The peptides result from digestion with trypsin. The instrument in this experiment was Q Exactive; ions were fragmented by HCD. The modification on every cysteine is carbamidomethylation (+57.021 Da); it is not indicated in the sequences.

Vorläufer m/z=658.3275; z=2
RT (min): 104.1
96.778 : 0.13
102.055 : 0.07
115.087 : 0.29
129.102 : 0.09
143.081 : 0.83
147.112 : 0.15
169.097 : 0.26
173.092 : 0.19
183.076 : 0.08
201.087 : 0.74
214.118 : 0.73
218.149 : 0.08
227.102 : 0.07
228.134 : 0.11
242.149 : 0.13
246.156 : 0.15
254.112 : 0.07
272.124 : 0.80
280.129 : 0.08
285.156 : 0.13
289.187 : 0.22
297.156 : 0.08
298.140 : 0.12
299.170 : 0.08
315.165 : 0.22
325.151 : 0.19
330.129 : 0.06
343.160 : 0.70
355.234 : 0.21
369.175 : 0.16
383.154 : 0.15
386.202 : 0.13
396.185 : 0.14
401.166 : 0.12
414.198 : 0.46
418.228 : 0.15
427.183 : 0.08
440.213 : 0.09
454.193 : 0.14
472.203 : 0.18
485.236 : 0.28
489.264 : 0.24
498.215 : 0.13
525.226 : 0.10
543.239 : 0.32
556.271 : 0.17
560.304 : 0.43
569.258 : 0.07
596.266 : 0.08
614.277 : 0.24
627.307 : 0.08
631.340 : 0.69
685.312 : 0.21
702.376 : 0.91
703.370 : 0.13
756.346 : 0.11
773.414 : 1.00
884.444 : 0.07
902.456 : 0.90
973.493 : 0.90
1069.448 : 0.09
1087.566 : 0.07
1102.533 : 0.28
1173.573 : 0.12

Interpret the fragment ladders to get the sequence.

The precursor m/z of 658.3275 at charge 2+ translates to a neutral mass of 1314.640 Da.

y series, C-terminal residue first, counted from water plus a proton (19.018):
y1 147.112: +128.094 = K
y2 218.149: +71.037 = A
y3 289.187: +71.038 = A
y4 418.228: +129.041 = E
y5 489.264: +71.036 = A
y6 560.304: +71.040 = A
y7 631.340: +71.036 = A
y8 702.376: +71.036 = A
y9 773.414: +71.038 = A
y10 902.456: +129.042 = E
y11 973.493: +71.037 = A
y12 1102.533: +129.040 = E
y13 1173.573: +71.040 = A
From the final y ion to the whole peptide (MH+): 142.07 = a mass that would fit A + A

b ions: N-terminus first, starting mass one proton (1.007):
b2 143.081: +142.074 = a mass that would fit A + A
b3 214.118: +71.037 = A
b4 343.160: +129.042 = E
b5 414.198: +71.038 = A
b6 543.239: +129.041 = E
b7 614.277: +71.038 = A
b8 685.312: +71.035 = A
b9 756.346: +71.034 = A

What the steps support is [142.074 Da]AEAEAAAAAEAAK; they leave the rest open.

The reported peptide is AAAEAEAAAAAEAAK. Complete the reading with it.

AA accounts for the 142.074 gap (calc. 142.074).
Calculated mass 1314.642 Da; observed 1314.640 Da.

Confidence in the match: 99%
What each peak is:
* 102.055 = E immonium
* 115.087 = a2
* 129.102 = y1-H2O
* 143.081 = b2
* 147.112 = y1
* 173.092 = internal-AE-CO
* 183.076 = internal-AE-H2O
* 201.087 = internal-AE
* 214.118 = b3
* 218.149 = y2
* 254.112 = internal-AAE-H2O
* 272.124 = internal-AAE
* 285.156 = internal-AAAA
* 289.187 = y3
* 315.165 = a4
* 325.151 = b4-H2O
* 330.129 = internal-EAE
* 343.160 = b4
* 386.202 = a5
* 396.185 = b5-H2O
* 401.166 = internal-AEAE
* 414.198 = b5
* 418.228 = y4
* 489.264 = y5
* 525.226 = b6-H2O
* 543.239 = b6
* 560.304 = y6
* 596.266 = b7-H2O
* 614.277 = b7
* 631.340 = y7
* 685.312 = b8
* 702.376 = y8
* 756.346 = b9
* 773.414 = y9
* 884.444 = y10-H2O
* 902.456 = y10
* 973.493 = y11
* 1102.533 = y12
* 1173.573 = y13